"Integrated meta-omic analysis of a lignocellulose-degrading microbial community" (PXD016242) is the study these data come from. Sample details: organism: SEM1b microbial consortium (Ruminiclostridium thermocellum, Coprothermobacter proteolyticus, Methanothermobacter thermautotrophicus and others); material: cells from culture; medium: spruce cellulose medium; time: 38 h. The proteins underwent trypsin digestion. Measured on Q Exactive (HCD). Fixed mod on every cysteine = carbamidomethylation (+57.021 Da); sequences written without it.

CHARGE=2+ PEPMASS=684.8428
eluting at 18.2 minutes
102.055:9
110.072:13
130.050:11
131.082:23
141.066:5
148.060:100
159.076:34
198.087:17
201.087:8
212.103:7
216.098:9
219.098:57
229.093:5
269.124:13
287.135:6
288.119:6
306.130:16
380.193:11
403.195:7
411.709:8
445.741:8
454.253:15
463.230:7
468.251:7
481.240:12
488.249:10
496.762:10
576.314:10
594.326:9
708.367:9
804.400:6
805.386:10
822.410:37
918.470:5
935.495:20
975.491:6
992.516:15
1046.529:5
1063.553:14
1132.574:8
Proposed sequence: LEHTINNLGASAE
Confidence: 0.99
Other possibilities: n/a
Modified residues: none; Monoisotopic mass: 1367.6681 Da; Matched intensity: 93%; Cleavages seen: 10 of 12; Measured neutral mass: 1367.671 Da; Order not fixed by the main ion series: L1-H3
Assignments:
102.055:9 = imm. E
110.072:13 = imm. H
130.050:11 = y1-H2O+
131.082:23 = int AS-CO
141.066:5 = int AS-H2O
148.060:100 = y1+
159.076:34 = int AS
198.087:17 = int GAS-H2O
201.087:8 = y2-H2O+
212.103:7 = ?
216.098:9 = int GAS
219.098:57 = y2+
229.093:5 = int NN
269.124:13 = ?
287.135:6 = int GASA
288.119:6 = y3-H2O+
306.130:16 = y3+
380.193:11 = b3+
403.195:7 = b7-NH3++
411.709:8 = b7++
445.741:8 = ?
454.253:15 = ?
463.230:7 = b4-H2O+
468.251:7 = b8++
481.240:12 = b4+
488.249:10 = b9-NH3++
496.762:10 = b9++
576.314:10 = b5-H2O+
594.326:9 = b5+
708.367:9 = b6+
804.400:6 = b7-H2O+
805.386:10 = b7-NH3+
822.410:37 = b7+
918.470:5 = b8-NH3+
935.495:20 = b8+
975.491:6 = b9-NH3+
992.516:15 = b9+
1046.529:5 = b10-NH3+
1063.553:14 = b10+
1132.574:8 = b11-H2O+